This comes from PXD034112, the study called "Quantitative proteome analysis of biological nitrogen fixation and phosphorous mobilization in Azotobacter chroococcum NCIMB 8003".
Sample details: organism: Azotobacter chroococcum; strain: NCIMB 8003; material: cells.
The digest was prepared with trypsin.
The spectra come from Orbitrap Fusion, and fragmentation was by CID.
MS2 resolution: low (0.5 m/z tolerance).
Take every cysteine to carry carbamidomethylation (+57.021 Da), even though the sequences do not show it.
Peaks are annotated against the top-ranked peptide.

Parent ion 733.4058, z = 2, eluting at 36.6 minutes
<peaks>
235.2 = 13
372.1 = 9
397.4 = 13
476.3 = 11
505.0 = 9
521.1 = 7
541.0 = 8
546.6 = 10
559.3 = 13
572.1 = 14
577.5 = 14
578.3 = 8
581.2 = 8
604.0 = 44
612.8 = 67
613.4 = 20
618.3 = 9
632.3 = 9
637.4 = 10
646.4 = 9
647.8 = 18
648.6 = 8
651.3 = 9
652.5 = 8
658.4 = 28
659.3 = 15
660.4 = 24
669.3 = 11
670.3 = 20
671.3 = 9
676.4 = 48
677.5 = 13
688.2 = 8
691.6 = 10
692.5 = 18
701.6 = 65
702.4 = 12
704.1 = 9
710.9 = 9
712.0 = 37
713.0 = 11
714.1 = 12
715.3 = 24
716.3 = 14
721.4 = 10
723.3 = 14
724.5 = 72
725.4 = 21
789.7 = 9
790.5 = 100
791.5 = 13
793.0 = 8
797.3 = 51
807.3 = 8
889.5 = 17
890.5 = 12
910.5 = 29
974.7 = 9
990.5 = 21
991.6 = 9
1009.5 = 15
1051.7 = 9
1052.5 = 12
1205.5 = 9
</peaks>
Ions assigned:
790.5,y7
889.5,y8 +V
990.5,y9 +T
612.8,y11++ +PH
476.3,b5
676.4,b7 +TV
1205.5,b12
559.3,b6-H2O
658.4,b7-H2O
660.4,b13++ or y12-H2O++
724.5,prec-H2O++
659.3,b7-H2O M+1
677.5,b7 M+1
791.5,y7 M+1
890.5,y8 M+1
Match: AGLPHTVPAM[Oxidation]TLNK 0.99
Modifications: oxidation on M10
Formula: C64H108N18O19S
Calculated mass: 1464.7759 Da
Explained intensity: 39%
Backbone bonds with an ion: 5 of 13
Measured neutral mass: 1464.797 Da